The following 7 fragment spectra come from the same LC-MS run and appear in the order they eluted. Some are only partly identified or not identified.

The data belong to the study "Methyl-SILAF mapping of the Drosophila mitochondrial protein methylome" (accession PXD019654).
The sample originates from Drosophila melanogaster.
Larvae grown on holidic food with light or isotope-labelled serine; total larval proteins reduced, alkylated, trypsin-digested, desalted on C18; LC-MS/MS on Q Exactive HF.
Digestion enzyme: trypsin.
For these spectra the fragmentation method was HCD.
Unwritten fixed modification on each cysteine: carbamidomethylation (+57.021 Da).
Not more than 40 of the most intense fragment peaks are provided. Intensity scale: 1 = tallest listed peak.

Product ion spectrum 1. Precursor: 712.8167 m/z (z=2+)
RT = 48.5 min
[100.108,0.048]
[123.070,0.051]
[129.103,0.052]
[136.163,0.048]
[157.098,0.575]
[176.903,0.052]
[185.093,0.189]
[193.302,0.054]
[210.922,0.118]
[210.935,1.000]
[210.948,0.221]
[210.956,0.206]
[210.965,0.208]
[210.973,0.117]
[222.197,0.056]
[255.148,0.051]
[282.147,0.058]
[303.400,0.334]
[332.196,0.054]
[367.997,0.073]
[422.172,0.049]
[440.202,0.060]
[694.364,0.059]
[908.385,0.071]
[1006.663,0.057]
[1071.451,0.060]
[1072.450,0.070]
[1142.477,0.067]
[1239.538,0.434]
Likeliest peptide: SPPAYETQQCDK with an M+1 precursor (confidence 90%)
Explained intensity: 36%; From protein: Dihydrouridine synthase 2, isoform A (Dus2, Q9VY45); Measured neutral mass: 1423.619 Da (M+1 peak)
Peak assignments: 129.103 = y1-18 | 157.098 = a2 | 185.093 = b2 | 282.147 = b3 | 422.172 = y3 | 908.385 = y7 | 1071.451 = y8 | 1072.450 = y8 iso1 | 1142.477 = y9 | 1239.538 = y10

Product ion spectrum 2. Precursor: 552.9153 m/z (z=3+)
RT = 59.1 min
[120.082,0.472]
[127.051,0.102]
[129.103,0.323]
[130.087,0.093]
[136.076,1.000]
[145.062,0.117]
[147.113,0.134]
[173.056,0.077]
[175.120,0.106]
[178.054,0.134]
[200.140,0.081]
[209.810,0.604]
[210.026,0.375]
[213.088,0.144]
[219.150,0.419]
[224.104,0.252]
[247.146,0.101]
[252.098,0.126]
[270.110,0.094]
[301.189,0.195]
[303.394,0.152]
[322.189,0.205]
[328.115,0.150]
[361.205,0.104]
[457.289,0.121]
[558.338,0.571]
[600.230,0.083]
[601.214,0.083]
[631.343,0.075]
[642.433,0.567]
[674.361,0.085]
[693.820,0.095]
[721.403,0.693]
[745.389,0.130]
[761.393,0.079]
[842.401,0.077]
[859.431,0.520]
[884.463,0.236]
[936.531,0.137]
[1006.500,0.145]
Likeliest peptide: DGPDDTGNYYTRPGK with an M+1 precursor (confidence 85%)
Explained intensity: 48%; From protein: Cytochrome c1, heme protein, mitochondrial (Cyt-c1, Q9VRL0); Measured neutral mass: 1655.724 Da (M+1 peak)
Peak assignments: 129.103 = y1-18 | 130.087 = y1-17 | 136.076 = Imm-Y | 145.062 = a2 | 147.113 = y1 | 173.056 = b2 | 213.088 = int. PD | 252.098 = b3-18 | 270.110 = b3 | 301.189 = y3 | 328.115 = int. PDD | 361.205 = y6^2+ | 457.289 = y4 | 558.338 = y5 | 600.230 = int. PDDTGN | 601.214 = b6 | 693.820 = y12^2+ | 721.403 = y6 | 884.463 = y7

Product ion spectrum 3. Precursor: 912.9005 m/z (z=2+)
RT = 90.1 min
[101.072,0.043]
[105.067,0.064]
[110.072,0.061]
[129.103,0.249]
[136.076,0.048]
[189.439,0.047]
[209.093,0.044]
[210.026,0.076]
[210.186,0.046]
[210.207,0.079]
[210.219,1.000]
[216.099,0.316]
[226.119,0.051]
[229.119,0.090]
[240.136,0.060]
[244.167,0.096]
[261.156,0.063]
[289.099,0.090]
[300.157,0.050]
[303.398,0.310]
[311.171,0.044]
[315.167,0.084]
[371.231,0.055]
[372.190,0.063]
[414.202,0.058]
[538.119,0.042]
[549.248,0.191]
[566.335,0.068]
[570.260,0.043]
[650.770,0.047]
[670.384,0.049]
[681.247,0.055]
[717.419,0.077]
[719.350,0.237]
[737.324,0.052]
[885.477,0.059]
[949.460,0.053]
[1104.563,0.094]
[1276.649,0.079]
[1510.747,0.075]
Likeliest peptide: LDANGACCMIGICQKN (confidence 90%)
Explained intensity: 18%; From protein: BcDNA.GH08312 (Sap-r, Q9Y125); Measured neutral mass: 1823.786 Da
Peak assignments: 101.072 = Imm-Q | 229.119 = b2 | 261.156 = y2 | 300.157 = b3 | 372.190 = y3-17 | 414.202 = b4 | 549.248 = y4 | 719.350 = y6

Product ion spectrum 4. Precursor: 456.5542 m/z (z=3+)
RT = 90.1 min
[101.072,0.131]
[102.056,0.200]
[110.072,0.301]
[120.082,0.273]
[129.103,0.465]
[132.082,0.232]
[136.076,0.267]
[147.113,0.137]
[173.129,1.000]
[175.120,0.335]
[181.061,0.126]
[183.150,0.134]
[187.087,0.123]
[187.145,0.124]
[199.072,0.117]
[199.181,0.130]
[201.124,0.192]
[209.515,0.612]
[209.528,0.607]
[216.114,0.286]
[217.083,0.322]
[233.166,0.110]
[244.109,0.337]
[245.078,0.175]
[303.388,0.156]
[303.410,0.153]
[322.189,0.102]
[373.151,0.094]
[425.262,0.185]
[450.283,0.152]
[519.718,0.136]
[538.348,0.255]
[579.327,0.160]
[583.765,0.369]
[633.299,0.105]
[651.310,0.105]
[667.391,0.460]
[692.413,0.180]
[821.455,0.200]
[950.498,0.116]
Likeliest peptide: DEATEEIEKFR with an M+1 precursor (confidence 90%)
Explained intensity: 23%; From protein: V-type proton ATPase subunit G (Vha13, Q9XZH6); Measured neutral mass: 1366.641 Da (M+1 peak)
Peak assignments: 102.056 = Imm-E | 120.082 = Imm-F | 175.120 = y1 | 217.083 = a2 | 245.078 = b2 | 322.189 = y2 | 450.283 = y3 | 579.327 = y4 | 692.413 = y5 | 821.455 = y6 | 950.498 = y7

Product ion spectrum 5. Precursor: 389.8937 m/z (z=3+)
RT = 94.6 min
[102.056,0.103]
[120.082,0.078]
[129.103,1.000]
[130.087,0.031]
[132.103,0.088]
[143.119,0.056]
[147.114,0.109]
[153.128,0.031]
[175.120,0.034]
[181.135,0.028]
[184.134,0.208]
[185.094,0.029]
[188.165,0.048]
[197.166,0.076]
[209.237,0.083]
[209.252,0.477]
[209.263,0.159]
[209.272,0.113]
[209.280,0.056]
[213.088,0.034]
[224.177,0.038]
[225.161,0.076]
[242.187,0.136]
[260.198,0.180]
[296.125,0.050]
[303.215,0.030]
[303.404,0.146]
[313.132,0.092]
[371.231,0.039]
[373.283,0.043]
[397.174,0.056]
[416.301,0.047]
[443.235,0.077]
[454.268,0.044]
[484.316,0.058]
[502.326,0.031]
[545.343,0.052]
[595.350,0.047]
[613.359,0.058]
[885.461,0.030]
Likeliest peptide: KLPDTE(-18.01)ELKL (confidence 70%); or KLPDTEE(-18.01)LKL (confidence 10%); or KLPDT(-18.01)EELKL (confidence 5%)
Positional isomers that this scan does not fully resolve.
From protein: 3-hydroxyisobutyryl-CoA hydrolase, mitochondrial (Hibch, Q86BP1); Measured neutral mass: 1166.659 Da
Peak assignments under the best match: 102.056 = Imm-E | 132.103 = y1 | 224.177 = b2-18 | 225.161 = b2-17 | 242.187 = b2 | 260.198 = y2 | 373.283 = y3 | 454.268 = b4 | 484.316 = y4-18 | 502.326 = y4 | 595.350 = y5-18 | 613.359 = y5

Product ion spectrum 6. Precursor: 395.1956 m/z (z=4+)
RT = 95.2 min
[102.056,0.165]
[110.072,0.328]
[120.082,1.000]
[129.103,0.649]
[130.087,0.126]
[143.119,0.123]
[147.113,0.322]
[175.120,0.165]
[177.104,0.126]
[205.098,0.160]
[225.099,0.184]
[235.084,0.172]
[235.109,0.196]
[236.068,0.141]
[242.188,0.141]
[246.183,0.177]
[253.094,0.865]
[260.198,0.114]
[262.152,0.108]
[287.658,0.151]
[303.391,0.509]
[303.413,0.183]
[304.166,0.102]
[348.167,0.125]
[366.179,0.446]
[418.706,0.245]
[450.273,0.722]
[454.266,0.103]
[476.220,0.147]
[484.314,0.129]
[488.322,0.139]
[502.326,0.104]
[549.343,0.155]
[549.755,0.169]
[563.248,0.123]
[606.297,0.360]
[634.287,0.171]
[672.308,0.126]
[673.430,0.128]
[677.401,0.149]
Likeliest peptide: IDHLFDFDENRR with an M+1 precursor (confidence 99%)
Explained intensity: 35%; From protein: Mitochondrial ribonuclease P protein 1 homolog (rswl, Q7JUX9); Measured neutral mass: 1576.753 Da (M+1 peak)
Peak assignments: 102.056 = Imm-E | 110.072 = Imm-H | 120.082 = Imm-F | 175.120 = y1 | 287.658 = y4^2+ | 348.167 = b3-18 | 366.179 = b3 | 418.706 = y6^2+ | 476.220 = y7^2+ | 549.755 = y8^2+ | 606.297 = y9^2+ | 672.308 = y5-17

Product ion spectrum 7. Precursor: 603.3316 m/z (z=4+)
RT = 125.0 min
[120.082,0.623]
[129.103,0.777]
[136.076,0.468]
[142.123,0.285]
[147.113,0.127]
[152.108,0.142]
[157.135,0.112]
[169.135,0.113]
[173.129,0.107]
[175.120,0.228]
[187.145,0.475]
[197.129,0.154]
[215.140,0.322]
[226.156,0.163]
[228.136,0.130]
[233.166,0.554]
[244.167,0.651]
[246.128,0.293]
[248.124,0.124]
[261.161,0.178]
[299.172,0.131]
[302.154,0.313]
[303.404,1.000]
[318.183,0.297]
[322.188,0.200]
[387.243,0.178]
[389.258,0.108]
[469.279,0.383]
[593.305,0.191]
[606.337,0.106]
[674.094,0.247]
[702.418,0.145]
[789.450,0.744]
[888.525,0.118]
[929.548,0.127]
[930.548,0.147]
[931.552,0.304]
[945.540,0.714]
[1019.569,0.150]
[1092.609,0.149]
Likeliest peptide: LTEATKYVEELLGDKLHPQPK with an M+1 precursor (confidence 90%)
Explained intensity: 32%; From protein: Leucine-rich PPR motif-containing protein, mitochondrial (bsf, Q9VJ86); Measured neutral mass: 2409.297 Da (M+1 peak)
Peak assignments: 129.103 = y1-18 | 136.076 = Imm-Y | 147.113 = y1 | 187.145 = a2 | 197.129 = b2-18 | 215.140 = b2 | 226.156 = y2-18 | 244.167 = y2 | 469.279 = y4 | 606.337 = y5 | 1019.569 = y9